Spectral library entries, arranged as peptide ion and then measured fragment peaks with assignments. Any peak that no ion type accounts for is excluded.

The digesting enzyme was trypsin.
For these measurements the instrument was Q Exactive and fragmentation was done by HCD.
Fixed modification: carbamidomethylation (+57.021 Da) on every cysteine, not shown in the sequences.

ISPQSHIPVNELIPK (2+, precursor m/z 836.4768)
#1 101.07 (5) <Imm-Q>
#2 110.07 (7) <Imm-H>
#3 129.10 (11) <y1-H2O>
#4 130.09 (3) <y1-NH3>
#5 147.11 (11) <y1>
#6 173.13 (4) <a2>
#7 183.15 (14) <internal IP-CO>
#8 201.12 (5) <b2>
#9 211.14 (14) <internal IP>
#10 226.12 (9) <internal PQ>
#11 226.16 (11) <y2-H2O>
#12 244.17 (100) <y2>
#13 313.15 (5) <internal SPQ>
#14 338.18 (3) <internal SHI>
#15 357.25 (6) <y3>
#16 450.21 (5) <internal PQSH>
#17 553.30 (9) <internal PVNEL>
#18 563.29 (13) <internal PQSHI>
#19 601.81 (15) <b11++>
#20 622.33 (5) <a6>
#21 632.32 (5) <b6-H2O>
#22 650.33 (13) <b6>
#23 658.35 (5) <b12++>
#24 666.38 (11) <internal PVNELI>
#25 736.42 (28) <y13++>
#26 745.40 (5) <b7-H2O>
#27 763.41 (34) <b7>
#28 779.94 (5) <y14++>
#29 909.54 (28) <y8>
#30 1022.63 (5) <y9>
#31 1159.68 (4) <y10>
#32 1202.62 (7) <b11>
#33 1246.71 (4) <y11>
#34 1315.70 (13) <b12>
#35 1428.79 (18) <b13>
Confidence in the match: 0.99